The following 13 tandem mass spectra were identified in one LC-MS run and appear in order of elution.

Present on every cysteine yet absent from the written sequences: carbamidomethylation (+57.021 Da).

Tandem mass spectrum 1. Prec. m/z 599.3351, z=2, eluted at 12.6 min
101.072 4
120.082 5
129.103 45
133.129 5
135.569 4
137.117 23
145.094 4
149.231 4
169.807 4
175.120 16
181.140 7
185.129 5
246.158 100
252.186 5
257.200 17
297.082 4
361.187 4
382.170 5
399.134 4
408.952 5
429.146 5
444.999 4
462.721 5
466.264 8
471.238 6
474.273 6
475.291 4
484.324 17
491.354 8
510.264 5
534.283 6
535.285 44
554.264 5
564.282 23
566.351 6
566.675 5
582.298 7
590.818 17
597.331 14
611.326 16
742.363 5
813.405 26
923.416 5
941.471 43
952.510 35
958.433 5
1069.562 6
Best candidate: KKQAMHLDAR 99%
Peak annotations:
101.072 4 imm Q
120.082 5 ?
129.103 45 ?
133.129 5 ?
135.569 4 ?
137.117 23 ?
145.094 4 ?
149.231 4 ?
169.807 4 ?
175.120 16 y1
181.140 7 ?
185.129 5 ?
246.158 100 y2
252.186 5 ?
257.200 17 b2
297.082 4 ?
361.187 4 y3
382.170 5 ?
399.134 4 ?
408.952 5 ?
429.146 5 ?
444.999 4 ?
462.721 5 y8-NH3^2
466.264 8 ?
471.238 6 y8^2
474.273 6 y4
475.291 4 ?
484.324 17 ?
491.354 8 ?
510.264 5 ?
534.283 6 ?
535.285 44 y9^2
554.264 5 ?
564.282 23 ?
566.351 6 ?
566.675 5 ?
582.298 7 ?
590.818 17 precursor-NH3^2
597.331 14 ?
611.326 16 y5
742.363 5 y6
813.405 26 y7
923.416 5 ?
941.471 43 y8
952.510 35 b8
958.433 5 ?
1069.562 6 y9

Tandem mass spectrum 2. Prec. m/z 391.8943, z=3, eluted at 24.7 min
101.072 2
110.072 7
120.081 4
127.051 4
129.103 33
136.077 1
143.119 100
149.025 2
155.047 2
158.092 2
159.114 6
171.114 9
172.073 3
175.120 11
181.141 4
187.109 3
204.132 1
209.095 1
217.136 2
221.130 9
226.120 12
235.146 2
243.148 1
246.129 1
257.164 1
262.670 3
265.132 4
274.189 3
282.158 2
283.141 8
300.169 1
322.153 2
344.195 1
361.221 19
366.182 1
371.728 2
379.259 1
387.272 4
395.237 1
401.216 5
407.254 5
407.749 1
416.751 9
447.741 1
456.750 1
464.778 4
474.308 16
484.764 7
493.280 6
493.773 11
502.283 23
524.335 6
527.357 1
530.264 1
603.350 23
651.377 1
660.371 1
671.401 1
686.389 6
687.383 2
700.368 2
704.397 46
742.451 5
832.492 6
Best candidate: GIGNKTEISVR 99%
Peak annotations:
101.072 2 ?
110.072 7 ?
120.081 4 ?
127.051 4 ?
129.103 33 ?
136.077 1 ?
143.119 100 a2
149.025 2 ?
155.047 2 ?
158.092 2 y1-NH3
159.114 6 int SV-CO
171.114 9 b2
172.073 3 int GN
175.120 11 y1
181.141 4 ?
187.109 3 int SV
204.132 1 ?
209.095 1 ?
217.136 2 ?
221.130 9 ?
226.120 12 ?
235.146 2 ?
243.148 1 int NK
246.129 1 ?
257.164 1 y2-NH3
262.670 3 ?
265.132 4 ?
274.189 3 y2
282.158 2 ?
283.141 8 ?
300.169 1 int GNK
322.153 2 ?
344.195 1 y3-NH3
361.221 19 y3
366.182 1 ?
371.728 2 ?
379.259 1 ?
387.272 4 ?
395.237 1 ?
401.216 5 int GNKT
407.254 5 ?
407.749 1 y7-H2O^2
416.751 9 y7^2
447.741 1 ?
456.750 1 ?
464.778 4 ?
474.308 16 y4
484.764 7 ?
493.280 6 y9-H2O^2
493.773 11 y9-NH3^2
502.283 23 y9^2
524.335 6 ?
527.357 1 ?
530.264 1 ?
603.350 23 y5
651.377 1 ?
660.371 1 ?
671.401 1 ?
686.389 6 y6-H2O
687.383 2 ?
700.368 2 b7
704.397 46 y6
742.451 5 ?
832.492 6 y7

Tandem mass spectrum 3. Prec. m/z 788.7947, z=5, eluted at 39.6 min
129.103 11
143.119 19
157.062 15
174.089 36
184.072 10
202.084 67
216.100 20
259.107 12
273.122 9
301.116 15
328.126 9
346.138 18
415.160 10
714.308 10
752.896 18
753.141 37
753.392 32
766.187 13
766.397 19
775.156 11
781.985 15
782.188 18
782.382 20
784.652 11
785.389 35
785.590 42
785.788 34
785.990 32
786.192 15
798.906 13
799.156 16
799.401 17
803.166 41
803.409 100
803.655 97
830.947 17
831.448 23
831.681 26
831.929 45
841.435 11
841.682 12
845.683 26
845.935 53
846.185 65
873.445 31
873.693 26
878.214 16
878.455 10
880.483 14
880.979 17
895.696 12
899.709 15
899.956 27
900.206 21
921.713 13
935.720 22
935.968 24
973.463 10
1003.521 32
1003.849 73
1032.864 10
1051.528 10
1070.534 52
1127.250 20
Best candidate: NSGSSQGLGGSPGSHSHTTMANKVETLKEEEEELKRK 90%
Peak annotations:
129.103 11 y1-H2O
143.119 19 ?
157.062 15 ?
174.089 36 a2
184.072 10 b2-H2O
202.084 67 b2
216.100 20 ?
259.107 12 b3
273.122 9 int SQG
301.116 15 ?
328.126 9 b4-H2O
346.138 18 b4
415.160 10 b5-H2O
714.308 10 b8-NH3
752.896 18 ?
753.141 37 ?
753.392 32 ?
766.187 13 ?
766.397 19 ?
775.156 11 ?
781.985 15 ?
782.188 18 ?
782.382 20 ?
784.652 11 ?
785.389 35 precursor-NH3^5
785.590 42 precursor-NH3^5 13C
785.788 34 precursor-NH3^5 13C2
785.990 32 precursor-NH3^5 13C3
786.192 15 ?
798.906 13 ?
799.156 16 ?
799.401 17 ?
803.166 41 ?
803.409 100 ?
803.655 97 ?
830.947 17 y13^2
831.448 23 y13^2 13C
831.681 26 ?
831.929 45 ?
841.435 11 ?
841.682 12 ?
845.683 26 ?
845.935 53 ?
846.185 65 ?
873.445 31 ?
873.693 26 ?
878.214 16 ?
878.455 10 ?
880.483 14 y14^2
880.979 17 y14^2 13C
895.696 12 ?
899.709 15 ?
899.956 27 ?
900.206 21 ?
921.713 13 ?
935.720 22 ?
935.968 24 ?
973.463 10 ?
1003.521 32 y26^3
1003.849 73 y26^3 13C
1032.864 10 ?
1051.528 10 y28^3
1070.534 52 y29^3
1127.250 20 y31^3

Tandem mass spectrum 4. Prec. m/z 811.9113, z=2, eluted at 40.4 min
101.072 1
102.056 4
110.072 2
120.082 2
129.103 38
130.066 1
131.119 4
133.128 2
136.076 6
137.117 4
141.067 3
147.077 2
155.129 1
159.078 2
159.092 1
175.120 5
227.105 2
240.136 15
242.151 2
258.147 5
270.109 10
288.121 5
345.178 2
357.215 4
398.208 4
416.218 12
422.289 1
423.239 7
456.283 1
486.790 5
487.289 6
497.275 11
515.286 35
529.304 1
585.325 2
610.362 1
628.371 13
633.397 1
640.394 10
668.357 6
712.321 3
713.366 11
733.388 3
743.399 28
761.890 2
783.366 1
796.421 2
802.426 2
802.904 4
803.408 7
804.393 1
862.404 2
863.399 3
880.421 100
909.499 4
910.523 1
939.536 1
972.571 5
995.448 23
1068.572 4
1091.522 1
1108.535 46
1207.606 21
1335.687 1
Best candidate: ASEKVLDPASSDFTR 99%
Peak annotations:
101.072 1 ?
102.056 4 imm E
110.072 2 ?
120.082 2 imm F
129.103 38 ?
130.066 1 ?
131.119 4 ?
133.128 2 ?
136.076 6 ?
137.117 4 ?
141.067 3 b2-H2O
147.077 2 ?
155.129 1 ?
159.078 2 b2
159.092 1 ?
175.120 5 y1
227.105 2 ?
240.136 15 int EK-H2O
242.151 2 ?
258.147 5 int EK
270.109 10 b3-H2O
288.121 5 b3
345.178 2 int SEK
357.215 4 int EKV
398.208 4 b4-H2O
416.218 12 b4
422.289 1 ?
423.239 7 y3
456.283 1 int KVLD
486.790 5 ?
487.289 6 a5
497.275 11 b5-H2O
515.286 35 b5
529.304 1 ?
585.325 2 ?
610.362 1 b6-H2O
628.371 13 b6
633.397 1 ?
640.394 10 ?
668.357 6 y12^2
712.321 3 ?
713.366 11 ?
733.388 3 ?
743.399 28 b7
761.890 2 ?
783.366 1 y7
796.421 2 ?
802.426 2 ?
802.904 4 precursor-H2O^2
803.408 7 ?
804.393 1 ?
862.404 2 y8-H2O
863.399 3 y8-NH3
880.421 100 y8
909.499 4 ?
910.523 1 ?
939.536 1 ?
972.571 5 ?
995.448 23 y9
1068.572 4 ?
1091.522 1 ?
1108.535 46 y10
1207.606 21 y11
1335.687 1 ?

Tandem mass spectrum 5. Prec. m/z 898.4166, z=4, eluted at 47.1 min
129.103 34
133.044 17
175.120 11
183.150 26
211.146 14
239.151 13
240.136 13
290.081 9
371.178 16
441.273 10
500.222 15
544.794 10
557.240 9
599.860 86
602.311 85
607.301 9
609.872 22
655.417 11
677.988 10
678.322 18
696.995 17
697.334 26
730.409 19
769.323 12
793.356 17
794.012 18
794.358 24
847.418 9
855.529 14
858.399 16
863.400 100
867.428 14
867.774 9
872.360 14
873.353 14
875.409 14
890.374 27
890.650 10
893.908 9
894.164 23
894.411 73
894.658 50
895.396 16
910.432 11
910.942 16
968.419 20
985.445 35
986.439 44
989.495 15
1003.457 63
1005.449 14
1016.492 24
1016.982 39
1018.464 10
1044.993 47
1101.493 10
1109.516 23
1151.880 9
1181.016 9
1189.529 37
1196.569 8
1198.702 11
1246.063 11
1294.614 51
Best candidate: QKDQECTIPICEGPDACQKDEVCVKPGLCR 90%
Peak annotations:
129.103 34 ?
133.044 17 imm C(cam)
175.120 11 y1
183.150 26 int IP-CO
211.146 14 int IP
239.151 13 b2-H2O
240.136 13 b2-NH3
290.081 9 int EC
371.178 16 int PIC
441.273 10 ?
500.222 15 int PICE
544.794 10 y9^2
557.240 9 int PICEG
599.860 86 ?
602.311 85 y5
607.301 9 b10^2
609.872 22 ?
655.417 11 ?
677.988 10 y17^3
678.322 18 y17^3 13C
696.995 17 y18^3
697.334 26 y18^3 13C
730.409 19 y6
769.323 12 ?
793.356 17 y20^3
794.012 18 ?
794.358 24 ?
847.418 9 ?
855.529 14 ?
858.399 16 ?
863.400 100 y22^3
867.428 14 ?
867.774 9 ?
872.360 14 b7-H2O
873.353 14 b7-NH3
875.409 14 ?
890.374 27 b7
890.650 10 ?
893.908 9 precursor-H2O^4
894.164 23 precursor-NH3^4
894.411 73 precursor-NH3^4 13C
894.658 50 precursor-NH3^4 13C2
895.396 16 ?
910.432 11 y15^2
910.942 16 ?
968.419 20 ?
985.445 35 b8-H2O
986.439 44 b8-NH3
989.495 15 ?
1003.457 63 b8
1005.449 14 ?
1016.492 24 y17^2
1016.982 39 ?
1018.464 10 ?
1044.993 47 y18^2
1101.493 10 ?
1109.516 23 y19^2
1151.880 9 ?
1181.016 9 y20-NH3^2
1189.529 37 y20^2
1196.569 8 b10-NH3
1198.702 11 ?
1246.063 11 y21^2
1294.614 51 ?

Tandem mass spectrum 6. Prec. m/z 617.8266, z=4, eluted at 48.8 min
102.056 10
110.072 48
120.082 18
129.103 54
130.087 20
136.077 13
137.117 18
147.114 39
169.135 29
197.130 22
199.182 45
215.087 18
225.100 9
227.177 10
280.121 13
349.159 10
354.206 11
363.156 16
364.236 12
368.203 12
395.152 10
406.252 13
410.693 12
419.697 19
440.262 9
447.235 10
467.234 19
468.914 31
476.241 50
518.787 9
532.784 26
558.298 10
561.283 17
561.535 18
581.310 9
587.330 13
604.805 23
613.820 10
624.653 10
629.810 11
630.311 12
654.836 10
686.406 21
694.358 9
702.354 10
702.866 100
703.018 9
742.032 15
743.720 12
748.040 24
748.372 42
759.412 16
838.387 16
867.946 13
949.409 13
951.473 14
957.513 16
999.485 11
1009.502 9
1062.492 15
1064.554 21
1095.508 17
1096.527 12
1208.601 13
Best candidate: LLHSFHSELPVLSDSERDMKK 99%
Peak annotations:
102.056 10 imm E
110.072 48 imm H
120.082 18 imm F
129.103 54 y1-H2O
130.087 20 y1-NH3
136.077 13 ?
137.117 18 ?
147.114 39 y1
169.135 29 int PV-CO
197.130 22 int PV
199.182 45 a2
215.087 18 ?
225.100 9 int HS
227.177 10 b2
280.121 13 ?
349.159 10 ?
354.206 11 ?
363.156 16 ?
364.236 12 b3
368.203 12 b6^2
395.152 10 ?
406.252 13 y3
410.693 12 ?
419.697 19 ?
440.262 9 ?
447.235 10 y7^2
467.234 19 b8-H2O^2
468.914 31 y12^3
476.241 50 b8^2
518.787 9 ?
532.784 26 b9^2
558.298 10 ?
561.283 17 y19^4
561.535 18 y19^4 13C
581.310 9 b10^2
587.330 13 ?
604.805 23 y10^2
613.820 10 ?
624.653 10 ?
629.810 11 ?
630.311 12 ?
654.836 10 ?
686.406 21 ?
694.358 9 y12-NH3^2
702.354 10 y18^3
702.866 100 y12^2
703.018 9 ?
742.032 15 ?
743.720 12 ?
748.040 24 y19^3
748.372 42 y19^3 13C
759.412 16 y13^2
838.387 16 ?
867.946 13 ?
949.409 13 ?
951.473 14 b8
957.513 16 ?
999.485 11 ?
1009.502 9 y17^2
1062.492 15 ?
1064.554 21 b9
1095.508 17 y9
1096.527 12 ?
1208.601 13 y10

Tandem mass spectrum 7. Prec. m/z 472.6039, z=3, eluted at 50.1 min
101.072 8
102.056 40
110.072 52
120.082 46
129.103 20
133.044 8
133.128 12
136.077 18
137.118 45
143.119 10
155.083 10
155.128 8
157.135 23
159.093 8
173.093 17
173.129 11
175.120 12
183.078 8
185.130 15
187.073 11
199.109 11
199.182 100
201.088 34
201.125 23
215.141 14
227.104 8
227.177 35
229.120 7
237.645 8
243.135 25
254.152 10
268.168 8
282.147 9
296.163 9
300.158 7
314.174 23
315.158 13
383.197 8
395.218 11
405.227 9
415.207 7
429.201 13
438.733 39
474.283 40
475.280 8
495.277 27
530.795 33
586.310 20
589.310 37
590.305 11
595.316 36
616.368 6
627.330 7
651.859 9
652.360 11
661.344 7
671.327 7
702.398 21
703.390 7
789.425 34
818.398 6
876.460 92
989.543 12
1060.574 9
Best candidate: LLEAISSLDGKNR 99%
Peak annotations:
101.072 8 ?
102.056 40 imm E
110.072 52 ?
120.082 46 ?
129.103 20 ?
133.044 8 ?
133.128 12 ?
136.077 18 ?
137.118 45 ?
143.119 10 ?
155.083 10 ?
155.128 8 ?
157.135 23 int AI-CO
159.093 8 ?
173.093 17 int EA-CO
173.129 11 int IS-CO
175.120 12 y1
183.078 8 int EA-H2O
185.130 15 int AI
187.073 11 ?
199.109 11 ?
199.182 100 a2
201.088 34 int EA
201.125 23 int IS
215.141 14 int LE-CO
227.104 8 ?
227.177 35 b2
229.120 7 int LD
237.645 8 y4^2
243.135 25 int LE
254.152 10 ?
268.168 8 ?
282.147 9 ?
296.163 9 int LEA-H2O
300.158 7 ?
314.174 23 int LEA
315.158 13 ?
383.197 8 ?
395.218 11 y7^2
405.227 9 ?
415.207 7 ?
429.201 13 ?
438.733 39 y8^2
474.283 40 y4
475.280 8 ?
495.277 27 y9^2
530.795 33 y10^2
586.310 20 y11-H2O^2
589.310 37 y5
590.305 11 ?
595.316 36 y11^2
616.368 6 ?
627.330 7 ?
651.859 9 y12^2
652.360 11 y12^2 13C
661.344 7 ?
671.327 7 ?
702.398 21 y6
703.390 7 ?
789.425 34 y7
818.398 6 ?
876.460 92 y8
989.543 12 y9
1060.574 9 y10

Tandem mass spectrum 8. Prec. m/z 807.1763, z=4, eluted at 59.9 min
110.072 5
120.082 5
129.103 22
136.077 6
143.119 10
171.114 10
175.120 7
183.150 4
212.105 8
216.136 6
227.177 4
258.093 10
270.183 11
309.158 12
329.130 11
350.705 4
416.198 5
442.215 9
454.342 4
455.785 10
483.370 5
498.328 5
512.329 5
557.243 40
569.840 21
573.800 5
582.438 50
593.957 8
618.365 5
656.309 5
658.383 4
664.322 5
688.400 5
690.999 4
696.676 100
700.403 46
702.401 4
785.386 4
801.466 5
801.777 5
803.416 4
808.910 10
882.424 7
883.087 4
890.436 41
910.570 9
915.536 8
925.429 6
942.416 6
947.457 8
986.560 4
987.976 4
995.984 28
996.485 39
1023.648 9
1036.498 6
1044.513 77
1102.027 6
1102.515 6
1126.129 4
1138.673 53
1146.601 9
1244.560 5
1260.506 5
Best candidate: KKLLVPCALDPPNPNCYVCASKPEVTVR 99%
Peak annotations:
110.072 5 ?
120.082 5 ?
129.103 22 b2^2
136.077 6 imm Y
143.119 10 ?
171.114 10 ?
175.120 7 y1
183.150 4 ?
212.105 8 int PN
216.136 6 int SK
227.177 4 int LL
258.093 10 int PC
270.183 11 ?
309.158 12 int PPN
329.130 11 int PCA
350.705 4 y6^2
416.198 5 ?
442.215 9 int PCAL
454.342 4 int KLLV
455.785 10 b8^2
483.370 5 b4
498.328 5 ?
512.329 5 b9^2
557.243 40 int PCALD
569.840 21 b10^2
573.800 5 y10^2
582.438 50 b5
593.957 8 y15^3
618.365 5 b11^2
656.309 5 ?
658.383 4 b12-NH3^2
664.322 5 y17^3
688.400 5 ?
690.999 4 ?
696.676 100 y18^3
700.403 46 y6
702.401 4 ?
785.386 4 ?
801.466 5 ?
801.777 5 ?
803.416 4 ?
808.910 10 ?
882.424 7 ?
883.087 4 ?
890.436 41 y15^2
910.570 9 b8
915.536 8 y8
925.429 6 ?
942.416 6 ?
947.457 8 y16^2
986.560 4 y9
987.976 4 ?
995.984 28 y17^2
996.485 39 y17^2 13C
1023.648 9 b9
1036.498 6 ?
1044.513 77 y18^2
1102.027 6 y19^2
1102.515 6 ?
1126.129 4 ?
1138.673 53 b10
1146.601 9 y10
1244.560 5 ?
1260.506 5 ?

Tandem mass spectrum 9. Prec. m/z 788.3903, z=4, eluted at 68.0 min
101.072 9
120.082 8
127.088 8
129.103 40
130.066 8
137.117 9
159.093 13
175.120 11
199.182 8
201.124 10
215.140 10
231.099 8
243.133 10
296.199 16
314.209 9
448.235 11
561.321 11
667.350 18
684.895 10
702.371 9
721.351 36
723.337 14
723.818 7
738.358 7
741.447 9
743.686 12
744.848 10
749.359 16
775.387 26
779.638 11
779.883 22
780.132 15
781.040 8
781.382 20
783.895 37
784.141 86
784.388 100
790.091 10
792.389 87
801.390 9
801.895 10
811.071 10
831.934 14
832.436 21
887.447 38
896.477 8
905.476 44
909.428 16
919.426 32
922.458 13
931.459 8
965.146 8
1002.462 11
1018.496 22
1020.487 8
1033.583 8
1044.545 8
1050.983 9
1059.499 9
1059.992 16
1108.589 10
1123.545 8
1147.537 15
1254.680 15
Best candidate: EEQTKKENEEDKLTDWNKLACLLCR 90%
Peak annotations:
101.072 9 imm Q
120.082 8 ?
127.088 8 ?
129.103 40 ?
130.066 8 ?
137.117 9 ?
159.093 13 imm W
175.120 11 y1
199.182 8 ?
201.124 10 ?
215.140 10 int LT
231.099 8 a2
243.133 10 ?
296.199 16 ?
314.209 9 ?
448.235 11 y3
561.321 11 y4
667.350 18 y10^2
684.895 10 ?
702.371 9 ?
721.351 36 y5
723.337 14 ?
723.818 7 ?
738.358 7 ?
741.447 9 ?
743.686 12 ?
744.848 10 b12^2
749.359 16 b18^3
775.387 26 y12^2
779.638 11 ?
779.883 22 ?
780.132 15 ?
781.040 8 ?
781.382 20 ?
783.895 37 precursor-H2O^4
784.141 86 precursor-NH3^4
784.388 100 precursor-NH3^4 13C
790.091 10 ?
792.389 87 y6
801.390 9 b13^2
801.895 10 b13^2 13C
811.071 10 ?
831.934 14 y13^2
832.436 21 y13^2 13C
887.447 38 ?
896.477 8 ?
905.476 44 y7
909.428 16 b15^2
919.426 32 ?
922.458 13 ?
931.459 8 ?
965.146 8 ?
1002.462 11 b16^2
1018.496 22 ?
1020.487 8 ?
1033.583 8 ?
1044.545 8 ?
1050.983 9 b17-NH3^2
1059.499 9 b17^2
1059.992 16 b17^2 13C
1108.589 10 ?
1123.545 8 b18^2
1147.537 15 ?
1254.680 15 ?

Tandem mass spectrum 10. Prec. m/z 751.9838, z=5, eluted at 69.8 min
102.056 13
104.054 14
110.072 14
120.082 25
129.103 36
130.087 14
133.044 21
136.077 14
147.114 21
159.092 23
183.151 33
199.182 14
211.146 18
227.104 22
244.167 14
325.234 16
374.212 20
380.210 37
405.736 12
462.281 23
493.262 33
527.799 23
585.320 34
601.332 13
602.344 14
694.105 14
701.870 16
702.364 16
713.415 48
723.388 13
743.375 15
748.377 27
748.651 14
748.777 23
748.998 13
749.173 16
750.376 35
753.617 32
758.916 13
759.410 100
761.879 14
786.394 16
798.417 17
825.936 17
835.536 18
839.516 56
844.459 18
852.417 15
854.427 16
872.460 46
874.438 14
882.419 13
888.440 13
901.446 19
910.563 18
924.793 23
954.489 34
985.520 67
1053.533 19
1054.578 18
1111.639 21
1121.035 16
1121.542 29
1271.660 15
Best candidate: REWIKPIMFSGGIGSMEADHISKEAPEPGMEVVK 90%
Peak annotations:
102.056 13 imm E
104.054 14 imm M
110.072 14 imm H
120.082 25 imm F
129.103 36 y1-H2O
130.087 14 y1-NH3
133.044 21 ?
136.077 14 ?
147.114 21 y1
159.092 23 imm W
183.151 33 int PI-CO
199.182 14 ?
211.146 18 int PI
227.104 22 int PE
244.167 14 ?
325.234 16 ?
374.212 20 ?
380.210 37 y7^2
405.736 12 b6^2
462.281 23 b7^2
493.262 33 y9^2
527.799 23 b8^2
585.320 34 b4
601.332 13 b9^2
602.344 14 ?
694.105 14 ?
701.870 16 b12^2
702.364 16 ?
713.415 48 b5
723.388 13 ?
743.375 15 ?
748.377 27 b20^3
748.651 14 ?
748.777 23 ?
748.998 13 ?
749.173 16 ?
750.376 35 ?
753.617 32 ?
758.916 13 ?
759.410 100 y7
761.879 14 ?
786.394 16 ?
798.417 17 ?
825.936 17 y15^2
835.536 18 ?
839.516 56 ?
844.459 18 ?
852.417 15 y25^3
854.427 16 ?
872.460 46 ?
874.438 14 y16-H2O^2
882.419 13 ?
888.440 13 y8
901.446 19 y26^3
910.563 18 ?
924.793 23 ?
954.489 34 ?
985.520 67 y9
1053.533 19 b19^2
1054.578 18 b8
1111.639 21 ?
1121.035 16 y21^2
1121.542 29 y21^2 13C
1271.660 15 b10-NH3

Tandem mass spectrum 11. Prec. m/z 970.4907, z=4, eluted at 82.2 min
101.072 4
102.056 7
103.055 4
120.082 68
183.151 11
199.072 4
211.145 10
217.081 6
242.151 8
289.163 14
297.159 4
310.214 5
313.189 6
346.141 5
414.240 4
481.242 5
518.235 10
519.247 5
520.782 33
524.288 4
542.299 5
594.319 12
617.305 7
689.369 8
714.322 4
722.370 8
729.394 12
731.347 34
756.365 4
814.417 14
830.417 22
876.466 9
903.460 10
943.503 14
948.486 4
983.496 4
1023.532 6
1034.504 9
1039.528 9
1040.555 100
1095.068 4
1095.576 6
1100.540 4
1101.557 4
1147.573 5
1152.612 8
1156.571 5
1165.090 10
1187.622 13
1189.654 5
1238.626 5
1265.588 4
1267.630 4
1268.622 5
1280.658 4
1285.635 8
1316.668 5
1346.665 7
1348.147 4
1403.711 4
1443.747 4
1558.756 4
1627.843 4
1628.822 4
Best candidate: AGIATQFSTANGQVNLRGPGTSAEFSEFPLVNVNDNR 99%
Peak annotations:
101.072 4 a2
102.056 7 imm E
103.055 4 ?
120.082 68 imm F
183.151 11 int PL-CO
199.072 4 int SE-H2O
211.145 10 int PL
217.081 6 int SE
242.151 8 b3
289.163 14 y2
297.159 4 ?
310.214 5 int PLV
313.189 6 b4
346.141 5 ?
414.240 4 b5
481.242 5 ?
518.235 10 y4
519.247 5 ?
520.782 33 y9^2
524.288 4 b6-H2O
542.299 5 b6
594.319 12 y10^2
617.305 7 y5
689.369 8 b7
714.322 4 y6-NH3
722.370 8 ?
729.394 12 ?
731.347 34 y6
756.365 4 ?
814.417 14 ?
830.417 22 y7
876.466 9 ?
903.460 10 ?
943.503 14 y8
948.486 4 b10
983.496 4 ?
1023.532 6 y9-NH3
1034.504 9 ?
1039.528 9 ?
1040.555 100 y9
1095.068 4 ?
1095.576 6 ?
1100.540 4 ?
1101.557 4 ?
1147.573 5 ?
1152.612 8 ?
1156.571 5 b24-NH3^2
1165.090 10 b24^2
1187.622 13 y10
1189.654 5 ?
1238.626 5 b25^2
1265.588 4 ?
1267.630 4 ?
1268.622 5 ?
1280.658 4 ?
1285.635 8 ?
1316.668 5 y11
1346.665 7 ?
1348.147 4 ?
1403.711 4 y12
1443.747 4 ?
1558.756 4 ?
1627.843 4 ?
1628.822 4 ?

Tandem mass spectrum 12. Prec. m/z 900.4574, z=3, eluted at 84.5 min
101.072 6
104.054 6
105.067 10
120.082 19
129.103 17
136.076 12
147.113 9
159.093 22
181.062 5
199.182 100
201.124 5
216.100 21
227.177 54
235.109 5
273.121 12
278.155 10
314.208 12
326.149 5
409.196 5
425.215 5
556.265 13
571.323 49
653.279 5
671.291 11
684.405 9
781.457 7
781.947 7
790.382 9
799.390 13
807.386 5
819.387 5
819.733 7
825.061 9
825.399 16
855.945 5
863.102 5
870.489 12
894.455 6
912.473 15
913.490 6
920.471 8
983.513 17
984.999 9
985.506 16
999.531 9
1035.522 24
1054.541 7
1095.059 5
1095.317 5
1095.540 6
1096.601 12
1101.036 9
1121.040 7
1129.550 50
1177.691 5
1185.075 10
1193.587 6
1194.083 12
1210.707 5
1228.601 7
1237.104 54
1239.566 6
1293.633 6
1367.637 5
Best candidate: LLSQGMTEEEEDKLLALKDFMMK 99%
Peak annotations:
101.072 6 imm Q
104.054 6 imm M
105.067 10 ?
120.082 19 imm F
129.103 17 y1-H2O
136.076 12 ?
147.113 9 y1
159.093 22 ?
181.062 5 ?
199.182 100 a2
201.124 5 int LS
216.100 21 int SQ
227.177 54 b2
235.109 5 ?
273.121 12 int SQG
278.155 10 y2
314.208 12 b3
326.149 5 ?
409.196 5 y3
425.215 5 ?
556.265 13 y4
571.323 49 ?
653.279 5 y5-H2O
671.291 11 y5
684.405 9 ?
781.457 7 ?
781.947 7 ?
790.382 9 ?
799.390 13 y6
807.386 5 ?
819.387 5 ?
819.733 7 ?
825.061 9 y21^3
825.399 16 y21^3 13C
855.945 5 y14^2
863.102 5 ?
870.489 12 ?
894.455 6 b16^2
912.473 15 y7
913.490 6 ?
920.471 8 y15^2
983.513 17 y8
984.999 9 y16^2
985.506 16 y16^2 13C
999.531 9 ?
1035.522 24 y17^2
1054.541 7 ?
1095.059 5 ?
1095.317 5 ?
1095.540 6 ?
1096.601 12 y9
1101.036 9 y18^2
1121.040 7 y19-NH3^2
1129.550 50 y19^2
1177.691 5 ?
1185.075 10 y20-NH3^2
1193.587 6 y20^2
1194.083 12 y20^2 13C
1210.707 5 ?
1228.601 7 ?
1237.104 54 y21^2
1239.566 6 ?
1293.633 6 y22^2
1367.637 5 ?

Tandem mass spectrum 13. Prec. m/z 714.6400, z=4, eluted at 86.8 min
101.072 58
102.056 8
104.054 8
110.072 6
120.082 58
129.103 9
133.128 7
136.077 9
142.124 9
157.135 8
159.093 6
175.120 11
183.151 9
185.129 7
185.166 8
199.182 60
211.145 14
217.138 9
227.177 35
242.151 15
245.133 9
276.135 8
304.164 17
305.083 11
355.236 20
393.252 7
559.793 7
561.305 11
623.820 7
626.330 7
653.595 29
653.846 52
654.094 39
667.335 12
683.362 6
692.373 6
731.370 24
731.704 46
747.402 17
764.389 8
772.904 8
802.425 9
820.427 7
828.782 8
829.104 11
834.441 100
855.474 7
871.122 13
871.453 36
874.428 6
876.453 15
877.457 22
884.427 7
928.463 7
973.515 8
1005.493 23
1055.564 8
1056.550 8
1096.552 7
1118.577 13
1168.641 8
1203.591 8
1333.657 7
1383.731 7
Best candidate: LLQPLVPRYEEALSQLEESVKEER 99%
Peak annotations:
101.072 58 imm Q
102.056 8 imm E
104.054 8 ?
110.072 6 ?
120.082 58 ?
129.103 9 ?
133.128 7 ?
136.077 9 imm Y
142.124 9 ?
157.135 8 ?
159.093 6 ?
175.120 11 y1
183.151 9 ?
185.129 7 ?
185.166 8 ?
199.182 60 a2
211.145 14 ?
217.138 9 ?
227.177 35 b2
242.151 15 ?
245.133 9 ?
276.135 8 ?
304.164 17 y2
305.083 11 ?
355.236 20 b3
393.252 7 ?
559.793 7 y9^2
561.305 11 y4
623.820 7 y10^2
626.330 7 ?
653.595 29 ?
653.846 52 ?
654.094 39 ?
667.335 12 y11^2
683.362 6 ?
692.373 6 ?
731.370 24 y18^3
731.704 46 y18^3 13C
747.402 17 y6
764.389 8 y19^3
772.904 8 ?
802.425 9 ?
820.427 7 ?
828.782 8 ?
829.104 11 ?
834.441 100 y21^3
855.474 7 ?
871.122 13 ?
871.453 36 ?
874.428 6 ?
876.453 15 y7
877.457 22 ?
884.427 7 ?
928.463 7 ?
973.515 8 ?
1005.493 23 y8
1055.564 8 ?
1056.550 8 ?
1096.552 7 y18^2
1118.577 13 y9
1168.641 8 ?
1203.591 8 ?
1333.657 7 y11
1383.731 7 ?

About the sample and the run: The specimen is from Homo sapiens. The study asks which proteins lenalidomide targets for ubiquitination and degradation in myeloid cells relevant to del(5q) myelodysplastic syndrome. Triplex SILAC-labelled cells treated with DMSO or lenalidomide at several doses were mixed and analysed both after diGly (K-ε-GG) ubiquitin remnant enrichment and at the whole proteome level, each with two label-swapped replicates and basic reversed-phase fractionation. Experimental condition: extract: whole proteome; method: triplex SILAC (light/medium/heavy), basic reversed-phase fractionation, Q Exactive; silac mix: light DMSO, medium lenalidomide 1 uM, heavy lenalidomide 10 uM; fraction: 18. The enzyme used for digestion was trypsin. Fragmentation = HCD.